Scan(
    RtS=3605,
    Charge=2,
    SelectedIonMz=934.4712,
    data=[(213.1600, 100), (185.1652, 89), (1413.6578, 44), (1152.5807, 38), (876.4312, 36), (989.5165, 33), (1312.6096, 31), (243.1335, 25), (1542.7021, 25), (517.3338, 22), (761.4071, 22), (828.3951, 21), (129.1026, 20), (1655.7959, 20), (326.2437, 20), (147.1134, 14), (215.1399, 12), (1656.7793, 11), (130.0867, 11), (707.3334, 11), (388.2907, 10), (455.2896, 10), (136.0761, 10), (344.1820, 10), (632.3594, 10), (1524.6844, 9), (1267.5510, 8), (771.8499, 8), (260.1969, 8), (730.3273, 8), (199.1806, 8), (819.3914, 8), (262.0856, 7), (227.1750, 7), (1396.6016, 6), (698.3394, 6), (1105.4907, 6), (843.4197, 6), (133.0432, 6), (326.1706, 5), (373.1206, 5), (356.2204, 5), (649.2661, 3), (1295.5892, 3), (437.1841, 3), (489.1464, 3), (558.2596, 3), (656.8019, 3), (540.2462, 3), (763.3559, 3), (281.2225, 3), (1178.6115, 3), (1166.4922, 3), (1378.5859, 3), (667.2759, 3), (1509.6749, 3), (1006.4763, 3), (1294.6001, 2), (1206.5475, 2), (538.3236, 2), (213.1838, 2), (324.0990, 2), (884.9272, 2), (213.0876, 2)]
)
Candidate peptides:
1) VIIETC[Carbamidomethyl]YLDEDEKIK: 99%
Calculated monoisotopic mass: 1866.9285 Da; Mass error: -0.3 ppm; Bond coverage: 13 of 14; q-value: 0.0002; Protein: Deoxyribose-phosphate aldolase (deoC, Q18C22); Observed mass: 1866.928 Da
Peak annotations:
213.1600: b2
185.1652: a2
1413.6578: y11
1152.5807: y9
876.4312: y7
989.5165: y8
1312.6096: y10
243.1335: int. IE
1542.7021: y12
517.3338: y4
761.4071: y6
828.3951: y13++
129.1026: y1-H2O
1655.7959: y13
326.2437: b3
147.1134: y1
215.1399: int. IE-CO
130.0867: y1-NH3
707.3334: y11++
388.2907: y3
455.2896: b4
136.0761: imm Y
344.1820: int. IET
632.3594: y5
1524.6844: y12-H2O
771.8499: y12++
260.1969: y2
199.1806: int. II-CO
819.3914: y13-H2O++
262.0856: int. TC[Carbamidomethyl]
227.1750: int. II
133.0432: imm C(cam)
326.1706: int. IET-H2O
356.2204: int. IIE
1295.5892: y10-NH3
437.1841: int. C[Carbamidomethyl]YL
489.1464: int. DEDE
656.8019: y10++
1294.6001: y10-H2O
538.3236: b5-H2O
324.0990: int. C[Carbamidomethyl]Y

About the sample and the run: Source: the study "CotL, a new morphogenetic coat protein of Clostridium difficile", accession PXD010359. The sample derives from Clostridioides difficile 630. Recorded for this sample: strain: 630; material: spores; extract: total spore proteins, urea 8 M. The proteins were cleaved with trypsin. MS2 spectra: HCD, acquired on Q Exactive HF.